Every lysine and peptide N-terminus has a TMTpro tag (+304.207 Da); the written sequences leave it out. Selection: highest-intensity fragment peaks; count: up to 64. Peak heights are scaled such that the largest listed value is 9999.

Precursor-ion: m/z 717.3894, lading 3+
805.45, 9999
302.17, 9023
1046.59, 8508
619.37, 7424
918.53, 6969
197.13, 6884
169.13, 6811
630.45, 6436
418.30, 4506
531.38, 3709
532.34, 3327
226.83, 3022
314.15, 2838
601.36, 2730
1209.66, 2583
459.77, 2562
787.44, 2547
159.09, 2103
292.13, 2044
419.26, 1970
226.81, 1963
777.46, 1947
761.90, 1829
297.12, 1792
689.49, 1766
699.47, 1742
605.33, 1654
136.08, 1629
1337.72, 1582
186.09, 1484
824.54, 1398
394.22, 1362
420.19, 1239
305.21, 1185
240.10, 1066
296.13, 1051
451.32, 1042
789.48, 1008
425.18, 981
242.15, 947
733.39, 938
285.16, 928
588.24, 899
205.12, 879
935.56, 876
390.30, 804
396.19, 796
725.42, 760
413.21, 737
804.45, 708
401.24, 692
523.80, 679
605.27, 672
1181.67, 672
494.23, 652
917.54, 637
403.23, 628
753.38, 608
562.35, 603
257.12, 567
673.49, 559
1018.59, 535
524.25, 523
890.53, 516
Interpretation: NLSWLQYQQGQVVPVS
Confidence: near certain, 99%
Mods: only the fixed ones
Precursor error: -1.3 ppm
Intensity explained: 64%
Cleavages seen: 11 of 15
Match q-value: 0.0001
Residues the ladder does not order: Q9-V12, V15-S16
Fragment assignments:
805.45: b4
302.17: y3
1046.59: b6
619.37: b3
918.53: b5
197.13: int. VP
169.13: int. VP-28
532.34: b2
314.15: int. QQG
601.36: b3-18
1209.66: b7
787.44: b4-18
159.09: immonium W
292.13: int. QY
419.26: b1
777.46: a4
136.08: immonium Y
1337.72: b8
186.09: int. QG
420.19: int. QYQ
305.21: whole tag
242.15: int. LQ
285.16: int. GQV
205.12: y2
413.21: int. QGQV
401.24: y4
1181.67: a7
257.12: int. QQ

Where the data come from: Cleaved with trypsin. MS/MS acquired on Orbitrap Fusion Lumos.